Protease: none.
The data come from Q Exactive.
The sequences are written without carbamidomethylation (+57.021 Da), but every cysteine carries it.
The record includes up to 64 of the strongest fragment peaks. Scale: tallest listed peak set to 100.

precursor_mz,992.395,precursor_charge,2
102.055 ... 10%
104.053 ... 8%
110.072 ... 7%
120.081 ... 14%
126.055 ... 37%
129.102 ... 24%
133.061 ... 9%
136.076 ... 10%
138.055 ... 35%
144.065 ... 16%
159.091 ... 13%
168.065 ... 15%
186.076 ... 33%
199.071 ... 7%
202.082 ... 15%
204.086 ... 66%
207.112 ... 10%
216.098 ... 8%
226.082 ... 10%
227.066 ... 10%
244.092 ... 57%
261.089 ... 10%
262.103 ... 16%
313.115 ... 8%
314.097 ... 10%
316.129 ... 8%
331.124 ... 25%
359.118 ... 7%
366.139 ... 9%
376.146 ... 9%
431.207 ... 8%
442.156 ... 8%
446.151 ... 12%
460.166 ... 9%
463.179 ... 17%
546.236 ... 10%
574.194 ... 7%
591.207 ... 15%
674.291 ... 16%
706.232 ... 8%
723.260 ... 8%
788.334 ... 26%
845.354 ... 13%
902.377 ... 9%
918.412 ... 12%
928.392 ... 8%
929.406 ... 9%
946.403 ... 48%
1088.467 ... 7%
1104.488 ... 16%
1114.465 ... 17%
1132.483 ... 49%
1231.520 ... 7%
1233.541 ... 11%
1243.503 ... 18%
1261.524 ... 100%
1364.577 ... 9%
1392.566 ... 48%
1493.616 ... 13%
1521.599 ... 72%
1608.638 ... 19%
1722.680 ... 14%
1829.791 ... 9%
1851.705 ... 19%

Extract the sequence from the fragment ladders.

Precursor m/z 992.395, charge 2+, neutral mass 1982.775 Da.

The y series goes from the C-terminus, and its starting value is water plus a proton (19.018):
y1 133.061: +114.043 = N
y2 262.103: +129.042 = E
y3 376.146: +114.043 = N
y4 463.179: +87.033 = S
y6 723.260: +260.081 = perhaps E + M (order unknown)
Subtracting the last y ion from MH+: 1260.52 = an unread stretch

Reading from the N-terminal end, the b series starts at a proton (1.007):
b(n) 431.207: +430.200 = an unread stretch
b(n) 546.236: +115.029 = D
b(n) 674.291: +128.055 = Q
b(n) 788.334: +114.043 = N
b(n) 845.354: +57.020 = G
b(n) 946.403: +101.049 = T
b(n) 1132.483: +186.080 = W
b(n) 1261.524: +129.041 = E
b(n) 1392.566: +131.042 = M
b(n) 1521.599: +129.033 = E
b(n) 1608.638: +87.039 = S
b(n) 1722.680: +114.042 = N
From the final b ion to the whole peptide (MH+ minus water): 243.09 = perhaps D + Q, or E + N, or G + W (order unknown)

Partial sequence: (430.200 Da)DQNGTWEMESNEN.

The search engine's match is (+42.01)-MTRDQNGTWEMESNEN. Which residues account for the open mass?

(+42.01)-MTR accounts for the 430.200 gap (calc. 430.200).
The peptide's calculated mass is 1982.773 Da.

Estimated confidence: 99%
Assigned peaks: imm. E 102.06 | imm. M 104.05 | y1 133.06 | imm. W 159.09 | int SN 202.08 | y2-H2O 244.09 | int EM 261.09 | y2 262.10 | int ESN-H2O 313.12 | int WE 316.13 | int ESN 331.12 | y3-NH3 359.12 | y3 376.15 | b3 431.21 | y4-NH3 446.15 | int ESNE 460.17 | y4 463.18 | b4 546.24 | b5 674.29 | y6-NH3 706.23 | y6 723.26 | b6 788.33 | b7 845.35 | a8 918.41 | b8-H2O 928.39 | b8 946.40 | a9 1104.49 | b9-H2O 1114.47 | b9 1132.48 | b10-H2O 1243.50 | b10 1261.52 | a11 1364.58 | b11 1392.57 | a12 1493.62 | b12 1521.60 | b13 1608.64 | b14 1722.68